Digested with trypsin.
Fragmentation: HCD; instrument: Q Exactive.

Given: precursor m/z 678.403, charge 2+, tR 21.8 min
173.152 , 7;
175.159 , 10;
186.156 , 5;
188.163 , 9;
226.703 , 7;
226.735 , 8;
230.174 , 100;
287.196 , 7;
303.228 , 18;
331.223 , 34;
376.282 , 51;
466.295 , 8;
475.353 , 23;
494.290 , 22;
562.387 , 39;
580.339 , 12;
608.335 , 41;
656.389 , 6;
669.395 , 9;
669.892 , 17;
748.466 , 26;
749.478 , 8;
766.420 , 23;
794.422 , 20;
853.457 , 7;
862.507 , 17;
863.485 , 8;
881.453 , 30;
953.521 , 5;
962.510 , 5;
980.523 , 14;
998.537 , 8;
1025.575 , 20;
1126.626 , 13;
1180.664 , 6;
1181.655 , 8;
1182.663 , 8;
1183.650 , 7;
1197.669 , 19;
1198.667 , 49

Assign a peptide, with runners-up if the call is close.
- [TMT6plex]-TYNWSVK[TMT6plex] | 99%

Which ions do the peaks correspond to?
230.174: cleaved tag, 303.228: a1, 331.223: b1, 376.282: y1, 466.295: a2, 475.353: y2, 494.290: b2, 562.387: y3, 580.339: a3, 608.335: b3, 669.395: prec-H2O++, 669.892: prec-NH3++, 748.466: y4, 749.478: y4 13C, 766.420: a4, 794.422: b4, 853.457: a5, 862.507: y5, 881.453: b5, 962.510: b6-H2O, 980.523: b6, 1025.575: y6

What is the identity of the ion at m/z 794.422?
The peak at m/z 794.422 belongs to b4, i.e. the first 4 residues (TYNW), charge 1+.

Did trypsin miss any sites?
Missed sites: 0.

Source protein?
Large ribosomal subunit protein eL37z (RPL37A, Q8LFH7), residues 46 to 52; the same sequence is also encoded elsewhere (other genes: 3).

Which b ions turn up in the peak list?
b1, b2, b3, b4, b5 and b6.